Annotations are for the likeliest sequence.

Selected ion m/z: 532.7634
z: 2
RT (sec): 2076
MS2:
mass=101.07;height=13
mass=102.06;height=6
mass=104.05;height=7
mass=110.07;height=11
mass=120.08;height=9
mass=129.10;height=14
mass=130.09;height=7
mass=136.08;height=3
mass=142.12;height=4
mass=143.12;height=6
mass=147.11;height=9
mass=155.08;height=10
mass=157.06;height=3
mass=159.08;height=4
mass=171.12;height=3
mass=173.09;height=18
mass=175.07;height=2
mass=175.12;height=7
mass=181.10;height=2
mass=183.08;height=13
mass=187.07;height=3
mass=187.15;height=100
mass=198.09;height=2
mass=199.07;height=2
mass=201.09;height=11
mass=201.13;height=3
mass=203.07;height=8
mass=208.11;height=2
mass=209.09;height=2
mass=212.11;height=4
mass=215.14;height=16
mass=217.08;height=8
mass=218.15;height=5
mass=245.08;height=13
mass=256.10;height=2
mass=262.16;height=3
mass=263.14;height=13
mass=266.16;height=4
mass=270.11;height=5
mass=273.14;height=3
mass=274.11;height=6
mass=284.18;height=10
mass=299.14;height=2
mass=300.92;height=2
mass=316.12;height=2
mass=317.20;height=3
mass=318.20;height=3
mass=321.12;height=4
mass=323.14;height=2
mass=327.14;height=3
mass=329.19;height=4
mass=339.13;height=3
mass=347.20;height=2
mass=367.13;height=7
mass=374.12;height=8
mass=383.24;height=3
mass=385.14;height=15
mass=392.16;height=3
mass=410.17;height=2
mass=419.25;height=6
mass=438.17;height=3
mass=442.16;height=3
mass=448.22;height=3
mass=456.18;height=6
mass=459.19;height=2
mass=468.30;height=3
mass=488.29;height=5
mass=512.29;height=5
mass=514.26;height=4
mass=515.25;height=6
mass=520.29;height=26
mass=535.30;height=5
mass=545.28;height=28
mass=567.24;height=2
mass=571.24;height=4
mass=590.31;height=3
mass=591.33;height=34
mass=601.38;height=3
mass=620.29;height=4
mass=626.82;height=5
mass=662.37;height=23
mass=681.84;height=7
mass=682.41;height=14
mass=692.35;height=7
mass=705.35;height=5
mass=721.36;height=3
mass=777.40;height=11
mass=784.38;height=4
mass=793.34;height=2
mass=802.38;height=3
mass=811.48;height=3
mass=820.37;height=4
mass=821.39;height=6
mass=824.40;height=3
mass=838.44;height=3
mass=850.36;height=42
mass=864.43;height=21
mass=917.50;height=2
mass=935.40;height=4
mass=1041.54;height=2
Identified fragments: 263.14 is y2, 419.25 is y3, 520.29 is y4, 591.33 is y5, 662.37 is y6, 777.40 is y7, 864.43 is y8, 201.09 is b2, 802.38 is b8, 183.08 is b2-H2O, 270.11 is b3-H2O, 385.14 is b4-H2O, 456.18 is b5-H2O, 784.38 is b8-H2O, 102.06 is a1, 173.09 is a2, 256.10 is internal ASD-H2O, 274.11 is internal ASD, 120.08 is immonium F
First choice: EASDAATRPF (confidence 99%)
Modifications: none; Chemical formula: C45H69N13O17; Theoretical neutral mass: 1063.4934 Da; Share of listed intensity explained: 30%; Bonds covered: 7 of 9; Organism: Carnobacterium maltaromaticum; Peptide ends: one end was not made by the enzyme; Order not shown by the fragments: E1-A2, P9-F10

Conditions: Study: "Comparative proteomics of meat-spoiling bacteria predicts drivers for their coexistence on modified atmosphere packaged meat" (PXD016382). Sample conditions: material: bacterial cells; medium: meat simulation medium; time: exponential growth phase. The protease here was trypsin. Instrument: Q Exactive HF-X (fragmentation by HCD).